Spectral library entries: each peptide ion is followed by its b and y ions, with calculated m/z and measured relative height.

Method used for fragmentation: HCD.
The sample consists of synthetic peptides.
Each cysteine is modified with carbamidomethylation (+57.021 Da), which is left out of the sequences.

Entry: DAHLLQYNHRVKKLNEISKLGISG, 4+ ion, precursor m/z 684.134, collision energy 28
mz[163.071]=28 "y2"
mz[187.071]=12 "b2"
mz[324.130]=80 "b3"
mz[437.214]=35 "b4"
mz[535.299]=7 "b13³⁺"
mz[550.298]=16 "b5"
mz[611.008]=11 "b15³⁺"
mz[654.022]=27 "b16³⁺"
mz[661.388]=31 "y7"
mz[678.357]=39 "b6"
mz[686.060]=29 "y18³⁺"
mz[691.717]=27 "b17³⁺"
mz[728.746]=27 "y19³⁺"
mz[766.441]=100 "y20³⁺"
mz[774.472]=18 "y8"
mz[802.444]=12 "b13²⁺"
mz[804.136]=74 "y21³⁺"
mz[903.515]=14 "y9"

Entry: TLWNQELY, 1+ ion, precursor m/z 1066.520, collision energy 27
mz[515.261]=79 "b4"
mz[643.320]=78 "b5"
mz[772.362]=100 "b6"
mz[885.446]=62 "b7"

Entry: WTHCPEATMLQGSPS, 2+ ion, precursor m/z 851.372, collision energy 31
mz[203.103]=100 "y2"
mz[288.134]=1 "b2"
mz[290.135]=6 "y3"
mz[347.156]=1 "y4"
mz[425.193]=5 "b3"
mz[475.215]=2 "y5"
mz[492.206]=3 "b8²⁺"
mz[557.726]=5 "b9²⁺"
mz[585.224]=12 "b4"
mz[588.299]=1 "y6"
mz[614.268]=2 "b10²⁺"
mz[682.277]=1 "b5"
mz[706.808]=3 "b12²⁺"
mz[750.324]=1 "b13²⁺"
mz[811.319]=4 "b6"
mz[882.356]=7 "b7"
mz[983.404]=9 "b8"
mz[1114.444]=16 "b9"
mz[1227.529]=13 "b10"
mz[1355.587]=7 "b11"
mz[1412.609]=4 "b12"
mz[1414.609]=1 "y13"
mz[1499.641]=12 "b13"

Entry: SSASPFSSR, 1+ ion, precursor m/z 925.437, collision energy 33
mz[175.119]=100 "y1"
mz[262.151]=24 "y2"
mz[333.140]=29 "b4"
mz[349.183]=23 "y3"
mz[577.262]=26 "b6"
mz[593.304]=56 "y5"

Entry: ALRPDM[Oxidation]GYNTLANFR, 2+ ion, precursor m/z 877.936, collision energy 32
mz[175.119]=19 "y1"
mz[185.128]=11 "b2"
mz[341.230]=54 "b3"
mz[507.267]=8 "y4"
mz[553.309]=100 "b5"
mz[568.264]=7 "b10²⁺"
mz[620.352]=8 "y5"
mz[624.806]=8 "b11²⁺"
mz[707.825]=16 "y12²⁺"
mz[721.399]=8 "y6"
mz[785.875]=7 "y13²⁺"
mz[835.442]=9 "y7"
mz[998.505]=7 "y8"
mz[1055.527]=19 "y9"
mz[1202.562]=21 "y10"
mz[1414.642]=11 "y12"

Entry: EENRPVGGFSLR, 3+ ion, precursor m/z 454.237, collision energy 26
mz[175.119]=6 "y1"
mz[188.121]=1 "y3²⁺"
mz[259.092]=2 "b2"
mz[261.655]=10 "y4²⁺"
mz[265.122]=1 "b4²⁺"
mz[288.203]=6 "y2"
mz[290.166]=2 "y5²⁺"
mz[313.648]=1 "b5²⁺"
mz[318.677]=2 "y6²⁺"
mz[363.182]=1 "b6²⁺"
mz[375.235]=41 "y3"
mz[416.737]=5 "y8²⁺"
mz[494.788]=11 "y9²⁺"
mz[522.303]=15 "y4"
mz[529.237]=3 "b4"
mz[551.809]=45 "y10²⁺"
mz[579.325]=23 "y5"
mz[616.331]=10 "y11²⁺"
mz[626.289]=1 "b5"
mz[636.346]=100 "y6"
mz[725.358]=1 "b6"
mz[735.415]=9 "y7"
mz[782.379]=1 "b7"
mz[832.468]=5 "y8"
mz[839.401]=1 "b8"